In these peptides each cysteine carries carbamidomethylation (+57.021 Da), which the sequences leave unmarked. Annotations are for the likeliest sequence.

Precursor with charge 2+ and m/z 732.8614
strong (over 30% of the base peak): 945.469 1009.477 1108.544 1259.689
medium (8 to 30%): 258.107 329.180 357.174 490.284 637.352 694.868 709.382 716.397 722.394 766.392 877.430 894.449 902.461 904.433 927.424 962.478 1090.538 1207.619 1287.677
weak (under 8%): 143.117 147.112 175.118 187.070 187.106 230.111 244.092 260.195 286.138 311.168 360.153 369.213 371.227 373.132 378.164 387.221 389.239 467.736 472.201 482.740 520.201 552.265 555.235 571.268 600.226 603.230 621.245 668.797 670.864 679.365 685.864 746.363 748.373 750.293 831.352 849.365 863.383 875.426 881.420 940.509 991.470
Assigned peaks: 147.112 y_1 +K | 260.195 y_2 +I | 389.239 y_3 +E | 490.284 y_4 +T | 637.352 y_5 +F | 766.392 y_6 +E | 894.449 y_7 +Q | 1009.477 y_8 +D | 1108.544 y_9 +V | 1207.619 y_10 +V | 187.070 b_2 +AD | 258.107 b_3 +A | 357.174 b_4 +V | 571.268 b_6 +VD | 371.227 y_3-H2O | 877.430 y_7-NH3 | 991.470 y_8-H2O | 1090.538 y_9-H2O | 230.111 a_3 | 329.180 a_4 | 244.092 internal-DQ | 286.138 internal-DAV | 360.153 internal-EFT-H2O | 373.132 internal-DQE | 378.164 internal-EFT | 472.201 internal-VDQE | 520.201 internal-DQEF
Leading candidate: ADAVVDQEFTEIK
Est. probability: 0.99
Modified residues: none; Chemical formula: C64H101N15O24; Calculated mass: 1463.7144 Da; Matched intensity: 57%; From protein: thioredoxin-dependent peroxiredoxin (PPAR00522_LOCUS1529, A0A7S0UQA0); Position in protein: 63-75

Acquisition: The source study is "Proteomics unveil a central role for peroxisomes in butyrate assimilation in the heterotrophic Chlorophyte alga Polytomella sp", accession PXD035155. Material from Polytomella sp. SAG 198.80 was analysed. Recorded for this sample: strain: SAG 198.80; material: cells; medium: HAP medium with acetate (1 gC/L); time: exponential growth phase. The digest was prepared with trypsin. The mass spectrometer used for acquisition was Q Exactive HF.